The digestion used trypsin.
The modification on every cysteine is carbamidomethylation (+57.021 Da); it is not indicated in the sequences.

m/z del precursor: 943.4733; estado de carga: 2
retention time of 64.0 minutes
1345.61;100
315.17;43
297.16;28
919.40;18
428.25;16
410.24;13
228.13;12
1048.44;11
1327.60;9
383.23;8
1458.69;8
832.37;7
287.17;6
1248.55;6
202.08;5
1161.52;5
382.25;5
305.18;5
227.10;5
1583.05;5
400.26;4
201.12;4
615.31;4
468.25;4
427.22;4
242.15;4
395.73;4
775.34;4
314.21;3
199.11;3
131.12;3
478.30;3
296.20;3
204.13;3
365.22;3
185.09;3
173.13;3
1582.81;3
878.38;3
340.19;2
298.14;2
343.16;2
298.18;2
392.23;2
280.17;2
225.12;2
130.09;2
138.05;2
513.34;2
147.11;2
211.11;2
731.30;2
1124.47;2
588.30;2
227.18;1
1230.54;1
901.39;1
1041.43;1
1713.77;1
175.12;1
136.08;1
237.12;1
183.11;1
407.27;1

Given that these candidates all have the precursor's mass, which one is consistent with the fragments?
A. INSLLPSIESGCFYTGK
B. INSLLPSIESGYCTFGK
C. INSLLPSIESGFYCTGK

A
For the b and y ions, the match counts are 16 for A, 13 for B and 14 for C.

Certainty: confident
Annotated peaks: y1-NH3 at 130.09, imm Y at 136.08, y1 at 147.11, SL-CO internal at 173.13, SL-H2O internal at 183.11, PS internal at 185.09, SL internal at 201.12, NS internal at 202.08, y2 at 204.13, b2-NH3 at 211.11, LL internal at 227.18, b2 at 228.13, LPS-H2O internal at 280.17, a3 at 287.17, SLL-H2O internal at 296.20, b3-H2O at 297.16, b3-NH3 at 298.14, LPS internal at 298.18, y3 at 305.18, SLL internal at 314.21, b3 at 315.17, a4 at 400.26, b4-H2O at 410.24, PSIE internal at 427.22, b4 at 428.25, y4 at 468.25, y5 at 615.31, y6 at 775.34, y7 at 832.37, y8-H2O at 901.39, y8 at 919.40, y9 at 1048.44, y10 at 1161.52, y11-H2O at 1230.54, y11 at 1248.55, y12-H2O at 1327.60, y12 at 1345.61, y13 at 1458.69